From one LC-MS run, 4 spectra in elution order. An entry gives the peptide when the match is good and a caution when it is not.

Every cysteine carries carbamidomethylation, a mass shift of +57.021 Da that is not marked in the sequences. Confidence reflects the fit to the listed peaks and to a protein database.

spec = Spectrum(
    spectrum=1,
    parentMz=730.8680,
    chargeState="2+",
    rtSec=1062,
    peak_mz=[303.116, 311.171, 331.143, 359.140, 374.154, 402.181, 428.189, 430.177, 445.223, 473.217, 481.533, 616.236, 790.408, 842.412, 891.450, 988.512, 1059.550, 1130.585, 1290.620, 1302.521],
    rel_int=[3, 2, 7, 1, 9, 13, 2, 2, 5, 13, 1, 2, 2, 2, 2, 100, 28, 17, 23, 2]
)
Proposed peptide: unidentified

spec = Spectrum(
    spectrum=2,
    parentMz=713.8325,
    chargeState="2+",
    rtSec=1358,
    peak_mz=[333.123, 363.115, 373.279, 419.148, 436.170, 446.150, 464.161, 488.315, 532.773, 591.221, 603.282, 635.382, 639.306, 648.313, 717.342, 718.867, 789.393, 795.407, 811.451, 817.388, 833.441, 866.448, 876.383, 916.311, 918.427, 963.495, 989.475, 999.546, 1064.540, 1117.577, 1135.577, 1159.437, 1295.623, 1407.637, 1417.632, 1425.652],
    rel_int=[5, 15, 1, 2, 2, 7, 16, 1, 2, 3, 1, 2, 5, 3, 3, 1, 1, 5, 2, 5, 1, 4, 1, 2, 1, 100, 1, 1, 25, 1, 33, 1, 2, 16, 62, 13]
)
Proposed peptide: unassigned

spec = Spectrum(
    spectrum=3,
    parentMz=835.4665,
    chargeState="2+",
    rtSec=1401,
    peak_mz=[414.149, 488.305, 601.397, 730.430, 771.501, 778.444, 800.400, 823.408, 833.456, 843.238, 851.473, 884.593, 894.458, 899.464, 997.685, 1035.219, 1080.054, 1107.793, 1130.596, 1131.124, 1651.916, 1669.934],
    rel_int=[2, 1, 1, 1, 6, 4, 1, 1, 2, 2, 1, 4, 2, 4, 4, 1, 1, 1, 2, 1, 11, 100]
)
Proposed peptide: unassigned

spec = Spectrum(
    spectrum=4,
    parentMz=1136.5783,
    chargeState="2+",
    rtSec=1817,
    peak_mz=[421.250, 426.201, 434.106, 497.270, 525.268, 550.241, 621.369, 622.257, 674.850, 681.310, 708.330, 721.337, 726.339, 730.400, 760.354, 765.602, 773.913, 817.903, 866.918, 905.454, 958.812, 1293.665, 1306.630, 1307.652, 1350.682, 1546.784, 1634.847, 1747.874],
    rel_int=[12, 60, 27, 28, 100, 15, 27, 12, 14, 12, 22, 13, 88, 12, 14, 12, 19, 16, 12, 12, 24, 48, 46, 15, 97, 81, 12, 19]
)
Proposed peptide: no reliable match

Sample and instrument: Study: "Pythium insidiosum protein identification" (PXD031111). The sample was sourced from Pythium sp. PV So7. Recorded for this sample: strain: Pi-S; material: cell-free culture filtrate; medium: Sabouraud dextrose broth; time: 7 days; treatment: 37 °C (body temperature). Protease used: trypsin. Instrument = Bruker Daltonics micrOTOF series.